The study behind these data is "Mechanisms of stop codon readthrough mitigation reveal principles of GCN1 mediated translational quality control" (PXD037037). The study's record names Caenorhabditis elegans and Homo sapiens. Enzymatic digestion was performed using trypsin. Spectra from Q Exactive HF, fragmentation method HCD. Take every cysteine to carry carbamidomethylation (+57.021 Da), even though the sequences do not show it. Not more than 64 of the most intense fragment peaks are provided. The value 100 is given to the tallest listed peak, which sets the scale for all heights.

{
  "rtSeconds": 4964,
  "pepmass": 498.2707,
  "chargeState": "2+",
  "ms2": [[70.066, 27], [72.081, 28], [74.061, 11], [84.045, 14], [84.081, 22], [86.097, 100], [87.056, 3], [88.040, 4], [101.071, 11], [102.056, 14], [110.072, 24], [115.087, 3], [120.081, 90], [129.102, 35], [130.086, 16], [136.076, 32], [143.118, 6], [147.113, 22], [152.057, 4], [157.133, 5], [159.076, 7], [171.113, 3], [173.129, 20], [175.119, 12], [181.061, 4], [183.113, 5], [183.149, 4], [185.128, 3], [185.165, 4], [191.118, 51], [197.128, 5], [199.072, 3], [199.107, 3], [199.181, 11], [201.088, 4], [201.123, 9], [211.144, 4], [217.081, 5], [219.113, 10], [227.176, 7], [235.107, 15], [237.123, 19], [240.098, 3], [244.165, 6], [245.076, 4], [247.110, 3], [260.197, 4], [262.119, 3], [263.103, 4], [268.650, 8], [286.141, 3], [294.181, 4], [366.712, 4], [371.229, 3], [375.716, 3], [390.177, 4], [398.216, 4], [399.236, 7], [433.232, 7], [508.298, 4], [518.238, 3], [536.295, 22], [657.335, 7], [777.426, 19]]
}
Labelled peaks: [(84.045, "imm(Q-NH3)"), (84.081, "imm(K-NH3)"), (86.097, "imm(L/I)"), (101.071, "imm(Q)"), (120.081, "imm(F)"), (129.102, "y1-H2O"), (130.086, "y1-NH3"), (147.113, "y1"), (191.118, "a2"), (219.113, "b2"), (260.197, "y2"), (262.119, "FGG internal"), (371.229, "y3-NH3"), (390.177, "GGFQ internal"), (777.426, "y7")]
Assignment: AFGGFQQLK
Est. probability: 0.90
PTMs: none
Precursor error: +3.2 ppm
Backbone bonds with an ion: 3 of 8